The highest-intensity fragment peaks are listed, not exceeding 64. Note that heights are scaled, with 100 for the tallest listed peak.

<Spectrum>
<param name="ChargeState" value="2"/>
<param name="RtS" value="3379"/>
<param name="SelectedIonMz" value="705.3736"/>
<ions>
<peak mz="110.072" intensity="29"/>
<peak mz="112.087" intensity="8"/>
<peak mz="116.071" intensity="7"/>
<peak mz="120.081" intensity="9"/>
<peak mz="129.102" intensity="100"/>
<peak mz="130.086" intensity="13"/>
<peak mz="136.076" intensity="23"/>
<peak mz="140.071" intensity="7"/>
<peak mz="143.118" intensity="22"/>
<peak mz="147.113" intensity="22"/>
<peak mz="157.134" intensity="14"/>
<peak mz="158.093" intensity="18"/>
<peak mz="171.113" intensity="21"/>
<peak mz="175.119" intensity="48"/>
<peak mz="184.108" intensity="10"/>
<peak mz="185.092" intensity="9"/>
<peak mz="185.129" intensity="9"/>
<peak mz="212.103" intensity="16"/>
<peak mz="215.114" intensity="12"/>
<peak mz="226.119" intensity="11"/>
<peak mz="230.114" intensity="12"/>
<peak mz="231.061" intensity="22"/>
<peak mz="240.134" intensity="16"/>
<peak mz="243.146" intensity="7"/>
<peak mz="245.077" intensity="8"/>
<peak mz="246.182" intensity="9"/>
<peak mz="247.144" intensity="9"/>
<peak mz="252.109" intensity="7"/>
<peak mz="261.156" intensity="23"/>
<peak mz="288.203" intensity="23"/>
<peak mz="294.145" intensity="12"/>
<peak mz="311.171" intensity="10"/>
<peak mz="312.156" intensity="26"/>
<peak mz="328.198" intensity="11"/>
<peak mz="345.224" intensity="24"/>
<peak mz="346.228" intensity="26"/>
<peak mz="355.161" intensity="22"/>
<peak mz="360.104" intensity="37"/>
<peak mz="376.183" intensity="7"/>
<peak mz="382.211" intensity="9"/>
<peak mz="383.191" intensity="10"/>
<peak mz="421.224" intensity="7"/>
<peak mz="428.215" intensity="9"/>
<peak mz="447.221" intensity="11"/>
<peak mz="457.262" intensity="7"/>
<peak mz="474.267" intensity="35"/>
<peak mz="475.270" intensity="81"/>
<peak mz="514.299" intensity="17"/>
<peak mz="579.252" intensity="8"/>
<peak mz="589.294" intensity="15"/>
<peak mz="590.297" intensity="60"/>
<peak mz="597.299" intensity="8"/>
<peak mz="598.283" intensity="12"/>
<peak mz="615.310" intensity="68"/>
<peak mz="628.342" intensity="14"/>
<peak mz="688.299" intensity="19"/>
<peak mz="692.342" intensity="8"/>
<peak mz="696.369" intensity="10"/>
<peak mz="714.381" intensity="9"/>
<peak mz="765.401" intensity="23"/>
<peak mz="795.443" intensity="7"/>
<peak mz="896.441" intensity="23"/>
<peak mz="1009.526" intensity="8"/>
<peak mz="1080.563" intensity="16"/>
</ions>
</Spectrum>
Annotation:
m/z 147.113: y(1)
m/z 261.156: y(2)
m/z 376.183: y(3)
m/z 447.221: y(4)
m/z 615.310: y(6)
m/z 714.381: y(7)
m/z 597.299: b(5)
m/z 696.369: b(6)
m/z 795.443: b(7)
m/z 129.102: y(1)-H2O
m/z 130.086: y(1)-NH3
m/z 243.146: y(2)-H2O
m/z 598.283: y(6)-NH3
m/z 421.224: b(3)-H2O
m/z 120.081: Imm-F
m/z 136.076: Imm-Y
Top candidate: KYFASVVPAADNK (near certain)
Modified residues: none | Mass error: -1.7 ppm | Intensity explained: 28% | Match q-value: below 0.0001 | Neutral mass: 1408.733 Da
Probable co-eluting peptide: QTVAIMHNPEIR/2 at m/z 704.87, with y(1) 175.119, b(2) 230.114, y(2) 288.203, y(4) 514.299, y(5) 628.342, y(6) 765.401, y(7) 896.441, y(8) 1009.526, y(9) 1080.563

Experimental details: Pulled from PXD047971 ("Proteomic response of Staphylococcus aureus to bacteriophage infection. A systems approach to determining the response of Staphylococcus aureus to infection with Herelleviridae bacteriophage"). The specimen is from Staphylococcus aureus. Sample details: strain: SA191REV (sequence type 239); material: cells; medium: LB. Digestion protease: trypsin. The measurements were made on Q Exactive HF.